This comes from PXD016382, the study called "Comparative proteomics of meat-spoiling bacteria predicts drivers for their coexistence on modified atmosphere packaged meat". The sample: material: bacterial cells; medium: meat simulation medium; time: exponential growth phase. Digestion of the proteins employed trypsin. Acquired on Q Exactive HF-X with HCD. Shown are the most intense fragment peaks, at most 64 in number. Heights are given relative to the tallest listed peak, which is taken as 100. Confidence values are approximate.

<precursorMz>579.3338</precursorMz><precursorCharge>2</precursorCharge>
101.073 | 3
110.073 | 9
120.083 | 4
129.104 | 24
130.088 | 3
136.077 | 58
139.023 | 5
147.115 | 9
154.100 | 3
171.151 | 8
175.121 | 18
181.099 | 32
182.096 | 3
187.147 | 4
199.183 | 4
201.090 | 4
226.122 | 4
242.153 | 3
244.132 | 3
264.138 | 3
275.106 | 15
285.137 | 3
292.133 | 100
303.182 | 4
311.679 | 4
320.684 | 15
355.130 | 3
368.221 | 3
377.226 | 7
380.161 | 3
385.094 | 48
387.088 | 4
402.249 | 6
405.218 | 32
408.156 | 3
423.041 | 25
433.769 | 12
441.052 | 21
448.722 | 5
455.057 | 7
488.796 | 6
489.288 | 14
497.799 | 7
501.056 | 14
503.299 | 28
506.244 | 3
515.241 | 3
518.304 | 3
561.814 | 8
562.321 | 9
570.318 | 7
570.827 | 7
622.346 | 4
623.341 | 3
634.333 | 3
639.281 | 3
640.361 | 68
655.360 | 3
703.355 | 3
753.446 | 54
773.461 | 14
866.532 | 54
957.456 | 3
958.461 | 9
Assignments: 175.121 y1 +R, 303.182 y2 +Q, 402.249 y3 +V, 503.299 y4 +T, 640.361 y5 +H, 320.684 y5(2+), 753.446 y6 +I, 377.226 y6(2+), 866.532 y7 +I, 433.769 y7(2+), 497.799 y8(2+) +Q, 292.133 b2 +YQ, 405.218 b3 +I, 518.304 b4 +I, 655.360 b5 +H, 622.346 y5-H2O, 311.679 y5-H2O(2+), 368.221 y6-H2O(2+), 488.796 y8-H2O(2+), 489.288 y8-NH3(2+), 275.106 b2-NH3, 264.138 a2, 242.153 internal QI, 101.073 Imm-Q, 110.073 Imm-H, 136.077 Imm-Y
Possible sequences:
  YQIIHTVQR (prob. 0.99)
Matched intensity: 63%; Bonds covered: 8 of 8; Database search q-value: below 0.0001; From protein: bis(5'-nucleosyl)-tetraphosphatase (symmetrical) (yqeK, A0AB35FY32); Organism: Leuconostoc gelidum; Order not fixed by the main ion series: none